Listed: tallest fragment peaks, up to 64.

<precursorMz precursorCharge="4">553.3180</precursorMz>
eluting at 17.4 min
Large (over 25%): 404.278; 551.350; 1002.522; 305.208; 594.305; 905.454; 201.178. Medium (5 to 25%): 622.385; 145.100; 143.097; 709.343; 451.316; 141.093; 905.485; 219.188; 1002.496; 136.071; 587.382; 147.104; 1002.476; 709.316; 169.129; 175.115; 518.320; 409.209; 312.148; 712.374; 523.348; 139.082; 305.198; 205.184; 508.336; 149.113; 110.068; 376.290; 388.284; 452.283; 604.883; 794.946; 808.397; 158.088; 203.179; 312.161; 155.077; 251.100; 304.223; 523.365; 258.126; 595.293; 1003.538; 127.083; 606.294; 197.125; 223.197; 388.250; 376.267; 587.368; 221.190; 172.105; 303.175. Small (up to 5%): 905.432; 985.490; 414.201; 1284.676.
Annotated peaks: 175.12 y1 +R; 303.18 y3 +GA; 594.31 y5 +YQ; 709.32 y6 +D; 808.40 y7 +V; 905.45 y8 +P; 1002.50 y9 +P; 794.95 y12^2+ +PGK[iTRAQ8plex]; 404.28 b1 +[iTRAQ8plex]-V; 551.35 b2 +F; 622.39 b3 +A; 604.88 b6^2+ +PGK[iTRAQ8plex]; 985.49 y9-NH3; 376.29 a1; 523.35 a2; 409.21 internal PPVD; 587.38 internal PGK[iTRAQ8plex]
Likeliest peptide: [iTRAQ8plex]-VFAPGK[iTRAQ8plex]PPVDYQGAR (99%)
Modifications: an iTRAQ 8-plex tag on the N-terminus and an iTRAQ 8-plex tag on K6
Molecular formula: C88[13C]14H160N26[15N]2O26
Theoretical neutral mass: 2209.2469 Da
Mass error: -1.8 ppm
Share of listed intensity explained: 41%
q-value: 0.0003
Order not shown by the fragments: P4-K6, Y11-Q12, G13-A14

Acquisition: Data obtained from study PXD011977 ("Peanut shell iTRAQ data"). The sample derives from Arachis hypogaea. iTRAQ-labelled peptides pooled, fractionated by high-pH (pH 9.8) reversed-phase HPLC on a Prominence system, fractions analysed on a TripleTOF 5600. Sample details: run type: fraction series; material: shell; extract: high-pH reversed-phase peptide fraction; itraq channels: mixed treatment conditions. Digestion protease: trypsin. The measurements were made on TripleTOF 5600.